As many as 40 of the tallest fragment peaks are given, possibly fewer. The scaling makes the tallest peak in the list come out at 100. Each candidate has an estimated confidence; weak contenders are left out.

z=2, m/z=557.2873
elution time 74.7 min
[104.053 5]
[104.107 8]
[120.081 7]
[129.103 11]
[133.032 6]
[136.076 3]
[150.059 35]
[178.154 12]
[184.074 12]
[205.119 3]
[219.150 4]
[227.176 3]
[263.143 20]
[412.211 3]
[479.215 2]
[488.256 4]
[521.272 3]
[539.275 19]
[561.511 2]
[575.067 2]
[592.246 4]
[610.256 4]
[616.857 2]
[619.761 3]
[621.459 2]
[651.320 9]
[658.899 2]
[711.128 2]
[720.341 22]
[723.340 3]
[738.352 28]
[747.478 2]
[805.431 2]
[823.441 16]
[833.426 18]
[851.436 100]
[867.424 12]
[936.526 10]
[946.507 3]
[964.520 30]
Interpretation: KIMDYSLLM
Reliability: 0.99
Mods: none
Chemical formula: C50H84N10O14S2
Precursor error: -0.8 ppm
Share of listed intensity explained: 71%
Peak assignments:
mz,ion
104.053,M immonium
136.076,Y immonium
150.059,y1
227.176,LL internal
263.143,y2
479.215,DYSL internal
488.256,b4
651.320,b5
720.341,b6-H2O
723.340,y6-H2O
738.352,b6
823.441,a7
833.426,b7-H2O
851.436,b7
936.526,a8
946.507,b8-H2O
964.520,b8

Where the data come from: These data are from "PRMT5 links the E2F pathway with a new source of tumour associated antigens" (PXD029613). The biological source of the sample is Homo sapiens. Digestion protocol: none (no protease). Measured on Orbitrap Fusion Lumos.